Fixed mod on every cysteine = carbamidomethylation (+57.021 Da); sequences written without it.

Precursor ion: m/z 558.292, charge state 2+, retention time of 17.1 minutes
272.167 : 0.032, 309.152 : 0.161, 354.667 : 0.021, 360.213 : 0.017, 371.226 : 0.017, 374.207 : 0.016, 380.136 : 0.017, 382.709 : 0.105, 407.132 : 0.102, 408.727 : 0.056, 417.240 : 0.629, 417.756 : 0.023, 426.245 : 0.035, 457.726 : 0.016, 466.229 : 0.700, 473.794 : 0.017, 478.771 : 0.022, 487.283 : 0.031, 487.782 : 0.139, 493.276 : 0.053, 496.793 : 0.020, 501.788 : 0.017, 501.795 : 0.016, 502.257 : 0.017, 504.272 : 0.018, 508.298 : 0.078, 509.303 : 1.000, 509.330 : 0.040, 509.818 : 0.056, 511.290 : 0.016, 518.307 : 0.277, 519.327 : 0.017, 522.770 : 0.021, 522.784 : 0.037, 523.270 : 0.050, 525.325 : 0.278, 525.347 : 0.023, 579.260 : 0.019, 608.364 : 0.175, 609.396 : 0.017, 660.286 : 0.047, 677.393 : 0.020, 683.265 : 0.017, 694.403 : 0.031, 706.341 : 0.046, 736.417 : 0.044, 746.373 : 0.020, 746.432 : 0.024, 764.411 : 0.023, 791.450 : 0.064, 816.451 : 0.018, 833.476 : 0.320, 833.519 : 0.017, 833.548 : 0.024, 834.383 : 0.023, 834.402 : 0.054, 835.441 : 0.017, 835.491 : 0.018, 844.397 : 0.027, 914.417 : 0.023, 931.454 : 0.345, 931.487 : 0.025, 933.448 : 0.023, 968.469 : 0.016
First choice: ALPQT[+79.9663]PRPR - 0.99
Bond coverage: 6 of 8
Source protein: Serine/arginine repetitive matrix protein 2 (SRRM2, Q9UQ35)
Organism: Homo sapiens
Peak assignments:
mz,ion
272.167,y2
525.325,y4
706.341,y5
834.402,y6
931.454,y7
466.229,y7++
522.770,y8++
844.397,b7
508.298,y4-NH3
608.364,y5-H3PO4
736.417,y6-H3PO4
833.476,y7-H3PO4
914.417,y7-NH3
417.240,y7-H3PO4++
493.276,b5-H3PO4
746.432,b7-H3PO4
509.303,parent-H3PO4++
407.132,int(PQT[+79.9663])
660.286,int(PQT[+79.9663]PR)

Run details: Sample organism: Homo sapiens. Sample conditions: strain: HEK293T; material: cell lysate; extract: TiO2 phosphopeptide enrichment. Proteolysis: trypsin.